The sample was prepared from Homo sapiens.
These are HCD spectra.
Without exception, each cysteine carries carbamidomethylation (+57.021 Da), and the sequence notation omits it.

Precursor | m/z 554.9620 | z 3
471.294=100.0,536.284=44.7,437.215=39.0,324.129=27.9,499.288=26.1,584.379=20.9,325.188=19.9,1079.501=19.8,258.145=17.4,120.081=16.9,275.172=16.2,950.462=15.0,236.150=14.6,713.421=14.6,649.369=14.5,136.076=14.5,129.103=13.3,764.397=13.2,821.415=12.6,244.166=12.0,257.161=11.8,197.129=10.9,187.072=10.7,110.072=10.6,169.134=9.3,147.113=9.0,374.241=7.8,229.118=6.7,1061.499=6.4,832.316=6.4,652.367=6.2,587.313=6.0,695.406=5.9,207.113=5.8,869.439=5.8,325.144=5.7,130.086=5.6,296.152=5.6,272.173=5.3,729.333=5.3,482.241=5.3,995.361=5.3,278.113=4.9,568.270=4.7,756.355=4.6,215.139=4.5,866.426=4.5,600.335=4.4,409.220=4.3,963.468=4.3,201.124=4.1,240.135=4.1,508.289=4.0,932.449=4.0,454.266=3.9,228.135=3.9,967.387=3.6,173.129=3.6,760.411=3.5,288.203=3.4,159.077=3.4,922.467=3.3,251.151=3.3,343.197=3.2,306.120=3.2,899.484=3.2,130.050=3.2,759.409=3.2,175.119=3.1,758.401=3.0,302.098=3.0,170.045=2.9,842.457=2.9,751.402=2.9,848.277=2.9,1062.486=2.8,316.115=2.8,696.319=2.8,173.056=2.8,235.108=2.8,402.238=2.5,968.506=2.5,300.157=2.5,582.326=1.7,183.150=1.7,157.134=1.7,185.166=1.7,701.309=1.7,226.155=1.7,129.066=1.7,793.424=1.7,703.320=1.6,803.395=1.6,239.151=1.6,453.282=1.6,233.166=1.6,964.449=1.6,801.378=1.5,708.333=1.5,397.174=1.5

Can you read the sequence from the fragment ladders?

Precursor m/z 554.9620 at 3+ works out to 1661.864 Da neutral mass.

y-ion series, C-terminus onward, starting at 19.018 (water plus a proton):
y1 147.113: +128.095 = K
y2 275.172: +128.059 = Q
y3 374.241: +99.069 = V
y4 471.294: +97.053 = P
y5 584.379: +113.085 = L/I
y6 713.421: +129.042 = E
y7 842.457: +129.036 = E
y8 899.484: +57.027 = G
How far from the last y ion to MH+? 763.39 = a stretch that the mass alone does not identify

b series | from N-terminus | start H+ (1.007):
b? 187.072: +186.065 = maybe W, or A + D, or E + G; order not shown
b? 324.129: +137.057 = H
b? 437.215: +113.086 = L/I
b? 536.284: +99.069 = V
b? 649.369: +113.085 = L/I
b? 764.397: +115.028 = D
b? 821.415: +57.018 = G
b? 950.462: +129.047 = E
b? 1079.501: +129.039 = E

Partial sequence: [186.065 Da]HLVLDGEELPVQK. Each L may be isoleucine.

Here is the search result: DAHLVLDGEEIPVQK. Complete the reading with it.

186.065: DA, 186.064 by calculation
Its calculated mass is 1661.862 Da, and the precursor gives 1661.864.

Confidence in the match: 99%
Peak assignments: 110.07 = H immonium, 129.10 = y1-H2O, 130.09 = y1-NH3, 147.11 = y1, 159.08 = a2, 169.13 = internal-PV-CO, 173.06 = internal-DG, 187.07 = b2, 197.13 = internal-PV, 201.12 = internal-LD-CO, 228.14 = internal-VQ, 229.12 = internal-LD, 236.15 = y4^2+, 251.15 = internal-HL, 257.16 = y2-H2O, 258.15 = y2-NH3, 275.17 = y2, 302.10 = internal-DGE, 306.12 = b3-H2O, 316.12 = internal-GEE, 324.13 = b3, 325.19 = b6^2+, 374.24 = y3, 409.22 = a4, 437.22 = b4, 453.28 = y4-H2O, 454.27 = y4-NH3, 471.29 = y4, 508.29 = a5, 536.28 = b5, 584.38 = y5, 649.37 = b6, 695.41 = y6-H2O, 713.42 = y6, 764.40 = b7, 793.42 = a8, 821.42 = b8, 842.46 = y7, 899.48 = y8, 922.47 = a9, 932.45 = b9-H2O, 950.46 = b9, 1061.50 = b10-H2O, 1079.50 = b10